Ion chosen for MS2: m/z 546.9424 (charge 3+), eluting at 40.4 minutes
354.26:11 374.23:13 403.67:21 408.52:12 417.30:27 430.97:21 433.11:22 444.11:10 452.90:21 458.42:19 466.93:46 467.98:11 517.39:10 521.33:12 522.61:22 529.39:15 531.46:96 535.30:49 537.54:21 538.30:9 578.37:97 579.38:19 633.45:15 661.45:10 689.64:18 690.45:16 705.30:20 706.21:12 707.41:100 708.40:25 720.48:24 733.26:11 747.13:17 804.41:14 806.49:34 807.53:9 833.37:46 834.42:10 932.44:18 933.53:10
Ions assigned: y3 +INK = 374.23, y4 +F = 521.33, y5 +G = 578.37, y6 +E = 707.41, y6²⁺ = 354.26, y7 +V = 806.49, y7²⁺ = 403.67, y12²⁺ = 720.48, b6 = 705.30, b7 +Q = 833.37, b7²⁺ = 417.30, b8 +V = 932.44, b8²⁺ = 466.93, b9²⁺ +E = 531.46, b11²⁺ +GF = 633.45, b13²⁺ +IN = 747.13, y5 M+1 = 579.38, b6 M+1 = 706.21, y6 M+1 = 708.40, y7 M+1 = 807.53, b7 M+1 = 834.42, b8 M+1 = 933.53
What it could be:
1. AKFNDEQVEGFINK (confident, 99%)
Modified residues: none
Elemental formula: C73H111N19O24
Error: +0.3 ppm
Share of listed intensity explained: 69%
Bonds covered: 8 of 13
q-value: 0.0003

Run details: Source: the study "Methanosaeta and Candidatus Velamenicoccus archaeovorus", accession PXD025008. Experimental condition: run type: fraction series; organism: Methanosaeta and Candidatus Velamenicoccus archaeovorus (enrichment culture); material: cells; medium: methanogenic medium with limonene as carbon source; fraction: gel slice 10. Digest: trypsin. Instrument: LTQ Orbitrap Velos (fragmentation by CID). Fragment tolerance: 0.5 m/z.